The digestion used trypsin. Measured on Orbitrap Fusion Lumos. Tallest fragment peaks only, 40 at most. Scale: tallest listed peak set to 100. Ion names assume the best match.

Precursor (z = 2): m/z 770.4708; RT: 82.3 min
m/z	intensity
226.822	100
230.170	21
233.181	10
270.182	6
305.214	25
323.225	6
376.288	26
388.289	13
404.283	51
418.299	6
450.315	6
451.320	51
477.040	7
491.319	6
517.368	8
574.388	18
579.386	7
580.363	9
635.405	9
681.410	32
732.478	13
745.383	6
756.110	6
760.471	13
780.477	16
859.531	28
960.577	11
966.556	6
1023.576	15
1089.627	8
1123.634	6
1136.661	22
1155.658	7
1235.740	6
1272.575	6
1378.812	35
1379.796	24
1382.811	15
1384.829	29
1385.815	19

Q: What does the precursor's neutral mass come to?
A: The expression (m/z − 1.00728) × 2 evaluates to 1538.927 Da.

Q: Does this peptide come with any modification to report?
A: Yes (a TMTpro tag on the N-terminus and a TMTpro tag on K8).

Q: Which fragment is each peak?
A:
451.320	y1 +K[TMTpro]
580.363	y2 +E
681.410	y3 +T
780.477	y4 +V
966.556	y5 +W
1023.576	y6 +G
1136.661	y7 +L
404.283	b1 +[TMTpro]-V
517.368	b2 +L
574.388	b3 +G
760.471	b4 +W
859.531	b5 +V
960.577	b6 +T
1089.627	b7 +E
376.288	a1
305.214	whole tag

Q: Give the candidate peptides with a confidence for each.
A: [TMTpro]-VLGWVTEK[TMTpro] [very high, 99%]

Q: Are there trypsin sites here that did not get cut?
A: None were missed.

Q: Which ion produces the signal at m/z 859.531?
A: That peak, m/z 859.531, is b5: the first 5 residues (VLGWV), charge 1+.

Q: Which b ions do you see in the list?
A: b1, b2, b3, b4, b5, b6 and b7.

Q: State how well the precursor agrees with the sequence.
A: The deviation from the calculated m/z of 770.4732 is -3.1 ppm.